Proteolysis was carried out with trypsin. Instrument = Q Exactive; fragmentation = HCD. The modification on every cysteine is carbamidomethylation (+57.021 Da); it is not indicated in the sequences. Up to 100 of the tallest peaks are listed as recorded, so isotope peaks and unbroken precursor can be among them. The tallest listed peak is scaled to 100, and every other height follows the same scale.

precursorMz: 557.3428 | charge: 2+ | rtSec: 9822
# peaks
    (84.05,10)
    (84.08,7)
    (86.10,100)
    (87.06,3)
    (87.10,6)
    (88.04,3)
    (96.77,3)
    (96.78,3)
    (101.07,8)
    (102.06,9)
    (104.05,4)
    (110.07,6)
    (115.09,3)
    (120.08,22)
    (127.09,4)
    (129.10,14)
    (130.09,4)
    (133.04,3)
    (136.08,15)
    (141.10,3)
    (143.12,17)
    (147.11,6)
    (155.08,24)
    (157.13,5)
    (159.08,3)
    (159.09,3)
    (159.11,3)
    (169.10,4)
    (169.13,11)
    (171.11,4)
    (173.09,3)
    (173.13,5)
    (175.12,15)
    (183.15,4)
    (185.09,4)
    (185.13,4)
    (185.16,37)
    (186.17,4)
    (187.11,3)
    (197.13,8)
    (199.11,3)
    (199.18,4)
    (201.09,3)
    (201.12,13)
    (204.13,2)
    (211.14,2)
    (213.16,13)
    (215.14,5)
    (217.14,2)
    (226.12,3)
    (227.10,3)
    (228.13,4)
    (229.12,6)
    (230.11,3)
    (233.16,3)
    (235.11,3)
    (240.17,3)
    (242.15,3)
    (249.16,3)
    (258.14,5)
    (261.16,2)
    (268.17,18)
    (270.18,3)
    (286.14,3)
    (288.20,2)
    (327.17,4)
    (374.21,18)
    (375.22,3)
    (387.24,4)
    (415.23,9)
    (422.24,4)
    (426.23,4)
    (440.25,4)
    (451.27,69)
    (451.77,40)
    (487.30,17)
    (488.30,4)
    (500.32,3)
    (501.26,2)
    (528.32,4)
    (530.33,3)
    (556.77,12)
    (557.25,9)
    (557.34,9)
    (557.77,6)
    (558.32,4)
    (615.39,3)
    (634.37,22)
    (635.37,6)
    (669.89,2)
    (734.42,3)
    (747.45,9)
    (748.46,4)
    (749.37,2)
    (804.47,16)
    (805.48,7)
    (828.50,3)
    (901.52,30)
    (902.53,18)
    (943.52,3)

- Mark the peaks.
  175.12 -> y1, 374.21 -> y4, 487.30 -> y5, 634.37 -> y6, 747.45 -> y7, 804.47 -> y8, 901.52 -> y9, 451.27 -> y9^2, 213.16 -> b2, 185.16 -> a2, 557.34 -> prec^2, 127.09 -> internal PG-CO, 143.12 -> internal GL-CO, 155.08 -> internal PG, 169.13 -> internal VP-CO, 171.11 -> internal GL, 197.13 -> internal VP, 233.16 -> internal LF-CO, 242.15 -> internal IGA, 261.16 -> internal LF, 268.17 -> internal PGL, 415.23 -> internal PGLF, 528.32 -> internal PGLFI, 86.10 -> imm(L/I), 120.08 -> imm(F), 87.10 -> imm(L/I) iso1, 186.17 -> a2 iso1, 375.22 -> y4 iso1, 451.77 -> y9^2 iso1, 488.30 -> y5 iso1, 635.37 -> y6 iso1, 748.46 -> y7 iso1, 902.53 -> y9 iso1

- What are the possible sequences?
  IVPGLFIGAAR
Confidence in the match: 0.99
Close rivals: none in contention

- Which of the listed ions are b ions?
  b2.

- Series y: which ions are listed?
  y1, y4, y5, y6, y7, y8 and y9.

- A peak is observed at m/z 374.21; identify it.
  The ion y4 gives the peak at m/z 374.21; it corresponds to the last 4 residues (GAAR), charge 1+.

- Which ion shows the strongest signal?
  The ion imm(L/I) gives the peak at m/z 86.10; it corresponds to the immonium ion of leucine or isoleucine.